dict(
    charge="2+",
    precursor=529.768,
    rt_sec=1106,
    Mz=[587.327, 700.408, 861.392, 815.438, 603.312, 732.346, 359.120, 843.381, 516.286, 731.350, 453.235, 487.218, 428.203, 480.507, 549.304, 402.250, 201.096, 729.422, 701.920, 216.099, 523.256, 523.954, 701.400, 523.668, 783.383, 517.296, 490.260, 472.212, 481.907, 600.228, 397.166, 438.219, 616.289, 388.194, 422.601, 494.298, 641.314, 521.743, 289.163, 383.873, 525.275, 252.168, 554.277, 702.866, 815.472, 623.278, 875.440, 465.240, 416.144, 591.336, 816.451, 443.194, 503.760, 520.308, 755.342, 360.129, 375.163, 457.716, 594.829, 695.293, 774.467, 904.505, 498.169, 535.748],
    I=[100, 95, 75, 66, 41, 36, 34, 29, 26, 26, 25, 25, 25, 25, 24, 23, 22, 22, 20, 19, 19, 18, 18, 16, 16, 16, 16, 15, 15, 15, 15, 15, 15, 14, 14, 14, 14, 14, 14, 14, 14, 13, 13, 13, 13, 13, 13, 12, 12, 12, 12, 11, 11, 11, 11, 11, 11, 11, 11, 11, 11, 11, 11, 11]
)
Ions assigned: 289.163 is y2 +NR | 402.250 is y3 +I | 516.286 is y4 +N | 587.327 is y5 +A | 700.408 is y6 +L | 815.438 is y7 +D | 359.120 is b3 +(+57.02)-GED | 472.212 is b4 +L | 216.099 is a2
Top hit: (+57.02)-GEDLANINR
Match confidence: likely
Alternatives: -
Measured neutral mass: 1057.521 Da

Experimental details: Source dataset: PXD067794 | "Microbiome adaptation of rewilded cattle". Species: Bos taurus. Protease used: trypsin. Spectrometer: timsTOF Pro.